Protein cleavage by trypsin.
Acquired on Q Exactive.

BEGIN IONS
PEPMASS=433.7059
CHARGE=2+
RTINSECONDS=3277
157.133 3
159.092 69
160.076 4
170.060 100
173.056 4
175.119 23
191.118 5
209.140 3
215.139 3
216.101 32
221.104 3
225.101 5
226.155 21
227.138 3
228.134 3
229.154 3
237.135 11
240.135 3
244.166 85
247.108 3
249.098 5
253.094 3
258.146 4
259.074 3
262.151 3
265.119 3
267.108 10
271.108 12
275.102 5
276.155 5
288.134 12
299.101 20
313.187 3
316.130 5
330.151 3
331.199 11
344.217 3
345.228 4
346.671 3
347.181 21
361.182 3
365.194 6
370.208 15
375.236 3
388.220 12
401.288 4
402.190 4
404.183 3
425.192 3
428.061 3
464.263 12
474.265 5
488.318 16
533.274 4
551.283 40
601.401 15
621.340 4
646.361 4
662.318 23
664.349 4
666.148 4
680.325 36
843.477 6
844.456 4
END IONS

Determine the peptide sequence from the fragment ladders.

Precursor m/z 433.7059, charge 2+, neutral mass 865.397 Da.

The y-ion series, read from the C-terminus, with a start of 19.018 (water plus a proton):
y2 244.166: +225.148 = possibly K + P (order not shown)
y3 331.199: +87.033 = S
y4 388.220: +57.021 = G
y5 551.283: +163.063 = Y
y6 680.325: +129.042 = E
Difference between MH+ and the last y ion: 186.08 = W

The steps fix WEYGS<225.148>, where a mass stands for residues that they leave open.

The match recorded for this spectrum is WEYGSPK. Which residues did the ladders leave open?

Gap 225.148 -> PK (225.148)
Total: 865.397 Da calculated, 865.397 Da from the precursor.

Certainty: near certain
Assignments: y2 at 244.166, y3 at 331.199, y4 at 388.220, y5 at 551.283, y6 at 680.325, b2 at 316.130, y2-H2O at 226.155, y2-NH3 at 227.138, y3-H2O at 313.187, y4-H2O at 370.208, y5-H2O at 533.274, y6-H2O at 662.318, a2 at 288.134, prec-NH3^2 at 425.192, immonium W at 159.092